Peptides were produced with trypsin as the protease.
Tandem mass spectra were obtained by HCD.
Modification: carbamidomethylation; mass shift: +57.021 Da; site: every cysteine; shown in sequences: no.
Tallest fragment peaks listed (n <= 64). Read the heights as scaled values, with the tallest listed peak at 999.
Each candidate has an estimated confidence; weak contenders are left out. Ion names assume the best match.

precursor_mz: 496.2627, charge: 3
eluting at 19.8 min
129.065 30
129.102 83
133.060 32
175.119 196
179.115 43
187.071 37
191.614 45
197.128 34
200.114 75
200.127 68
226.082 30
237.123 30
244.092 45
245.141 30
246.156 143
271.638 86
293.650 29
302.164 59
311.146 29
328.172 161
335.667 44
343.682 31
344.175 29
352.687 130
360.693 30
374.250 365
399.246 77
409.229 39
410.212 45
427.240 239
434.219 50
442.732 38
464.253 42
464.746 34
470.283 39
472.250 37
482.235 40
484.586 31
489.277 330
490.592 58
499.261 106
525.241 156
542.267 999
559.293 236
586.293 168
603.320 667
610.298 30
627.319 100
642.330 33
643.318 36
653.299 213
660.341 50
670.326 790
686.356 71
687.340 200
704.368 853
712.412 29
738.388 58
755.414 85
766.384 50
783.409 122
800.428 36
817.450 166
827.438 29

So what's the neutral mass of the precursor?
Neutral mass: 1485.766 Da; formula: (m/z − 1.00728) × 3.

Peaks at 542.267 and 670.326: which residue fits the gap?
The two peaks differ by 128.059; this matches glutamine (Q), residue mass 128.059.

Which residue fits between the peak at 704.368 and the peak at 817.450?
gap=113.082; residue=leucine or isoleucine (L/I); residue mass=113.084

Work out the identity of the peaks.
- y1 +R, 175.119
- y2 +A, 246.156
- y3 +K, 374.250
- y4 +D, 489.277
- y4(2+), 245.141
- y5 +N, 603.320
- y5(2+), 302.164
- y6 +T, 704.368
- y6(2+), 352.687
- y7 +L, 817.450
- y7(2+), 409.229
- b1 +[Carbamyl]-R, 200.114
- b2 +Q, 328.172
- b3 +V, 427.240
- b4 +D, 542.267
- b4(2+), 271.638
- b5 +Q, 670.326
- b5(2+), 335.667
- b6 +L, 783.409
- b7(2+) +T, 442.732
- y3-NH3(2+), 179.115
- y4-NH3, 472.250
- y5-NH3, 586.293
- y5-NH3(2+), 293.650
- y6-H2O, 686.356
- y6-NH3, 687.340
- y6-H2O(2+), 343.682
- y6-NH3(2+), 344.175
- y7-NH3, 800.428
- y8-H2O(2+), 464.253
- y8-NH3(2+), 464.746
- b2-NH3, 311.146
- b3-NH3, 410.212
- b4-NH3, 525.241
- b5-NH3, 653.299
- b6-NH3, 766.384
- b7-NH3(2+), 434.219
- a3, 399.246
- a5, 642.330
- a6, 755.414
- int DQ, 244.092

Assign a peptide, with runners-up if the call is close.
[Carbamyl]-RQVDQLTNDKAR
Estimated confidence: almost certain, 99%

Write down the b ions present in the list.
b1, b2, b3, b4, b5, b6 and b7.

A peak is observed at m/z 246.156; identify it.
The signal at m/z 246.156 is annotated y2: the last 2 residues (AR), charge 1+.

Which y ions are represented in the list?
y1, y2, y3, y4, y5, y6 and y7.

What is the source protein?
Vimentin (VIM, P08670), residues 159 to 170.